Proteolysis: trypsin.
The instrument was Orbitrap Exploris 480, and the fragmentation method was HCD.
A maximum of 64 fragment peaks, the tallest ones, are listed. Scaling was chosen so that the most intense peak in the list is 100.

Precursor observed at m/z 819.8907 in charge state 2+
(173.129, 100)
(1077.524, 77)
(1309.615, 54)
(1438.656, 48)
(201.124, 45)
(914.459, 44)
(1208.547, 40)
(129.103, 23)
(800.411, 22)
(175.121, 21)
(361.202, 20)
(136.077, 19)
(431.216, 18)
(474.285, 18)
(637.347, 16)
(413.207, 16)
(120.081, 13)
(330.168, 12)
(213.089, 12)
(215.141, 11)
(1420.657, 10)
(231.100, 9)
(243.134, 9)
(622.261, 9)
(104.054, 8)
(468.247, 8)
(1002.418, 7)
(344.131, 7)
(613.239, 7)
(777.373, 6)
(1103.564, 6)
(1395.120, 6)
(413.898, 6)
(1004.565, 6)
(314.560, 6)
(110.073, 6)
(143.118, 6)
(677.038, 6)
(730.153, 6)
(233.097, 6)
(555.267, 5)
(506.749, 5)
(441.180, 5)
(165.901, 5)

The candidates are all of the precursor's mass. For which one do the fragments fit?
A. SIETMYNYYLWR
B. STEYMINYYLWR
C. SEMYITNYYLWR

A, that is, SIETMYNYYLWR.

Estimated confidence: 0.99
Annotation: 173.129 -> a(2), 1077.524 -> y(7), 1309.615 -> y(9), 1438.656 -> y(10), 201.124 -> b(2), 914.459 -> y(6), 1208.547 -> y(8), 800.411 -> y(5), 175.121 -> y(1), 361.202 -> y(2), 136.077 -> imm Y, 431.216 -> b(4), 474.285 -> y(3), 637.347 -> y(4), 413.207 -> b(4)-H2O, 330.168 -> b(3), 213.089 -> internal ET-H2O, 215.141 -> internal IE-CO, 1420.657 -> y(10)-H2O, 231.100 -> internal ET, 243.134 -> internal IE, 104.054 -> imm M, 1002.418 -> b(8), 233.097 -> internal TM, 441.180 -> internal YNY